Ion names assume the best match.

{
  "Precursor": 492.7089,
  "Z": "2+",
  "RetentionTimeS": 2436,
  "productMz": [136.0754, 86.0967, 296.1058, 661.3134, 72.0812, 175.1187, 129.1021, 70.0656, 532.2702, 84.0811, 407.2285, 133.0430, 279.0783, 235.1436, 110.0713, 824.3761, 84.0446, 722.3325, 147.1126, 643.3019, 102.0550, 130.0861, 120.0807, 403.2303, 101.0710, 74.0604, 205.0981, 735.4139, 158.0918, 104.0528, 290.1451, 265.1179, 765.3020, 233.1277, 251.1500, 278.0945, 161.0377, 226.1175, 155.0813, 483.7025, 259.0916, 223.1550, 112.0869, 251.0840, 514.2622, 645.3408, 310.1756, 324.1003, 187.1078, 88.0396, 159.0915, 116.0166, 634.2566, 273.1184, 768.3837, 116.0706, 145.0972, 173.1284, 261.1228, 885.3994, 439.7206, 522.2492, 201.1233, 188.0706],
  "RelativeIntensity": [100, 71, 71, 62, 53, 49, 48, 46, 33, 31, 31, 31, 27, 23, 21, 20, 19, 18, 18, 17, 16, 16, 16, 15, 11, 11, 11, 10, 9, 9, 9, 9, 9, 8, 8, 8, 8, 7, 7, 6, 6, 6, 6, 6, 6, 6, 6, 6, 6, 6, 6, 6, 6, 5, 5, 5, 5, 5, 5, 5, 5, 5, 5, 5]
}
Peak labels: y1 (175.1187); y2 (290.1451); y3 (403.2303); y4 (532.2702); y5 (661.3134); y6 (824.3761); b2 (324.1003); y1-NH3 (158.0918); y2-NH3 (273.1184); y4-H2O (514.2622); y5-H2O (643.3019); a1 (133.0430); a2 (296.1058); parent-H2O 2+ (483.7025); int. EE (259.0916); imm. E-H2O (84.0446); imm. L/I (86.0967); imm. D (88.0396); imm. E (102.0550); imm. R-NH3 (112.0869); imm. Y (136.0754)
Match: C[Carbamidomethyl]YEELDR (99%)
Elemental formula: C40H61N11O16S
Calculated mass: 983.4018 Da
Precursor mass error: +1.4 ppm
Intensity explained: 50%
Bond coverage: 6 of 6
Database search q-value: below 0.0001
Measured neutral mass: 983.403 Da
Residues whose order the peaks leave open: none

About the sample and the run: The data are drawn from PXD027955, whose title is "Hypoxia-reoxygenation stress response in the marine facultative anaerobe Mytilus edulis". The sample is from Mytilus edulis. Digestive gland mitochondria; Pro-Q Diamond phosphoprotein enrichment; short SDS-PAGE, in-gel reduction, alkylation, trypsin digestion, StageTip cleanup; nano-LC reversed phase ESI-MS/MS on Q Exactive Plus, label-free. Sample details: material: digestive gland mitochondria; extract: phosphoprotein enrichment; treatment: normoxic control. Peptides were produced with trypsin as the protease.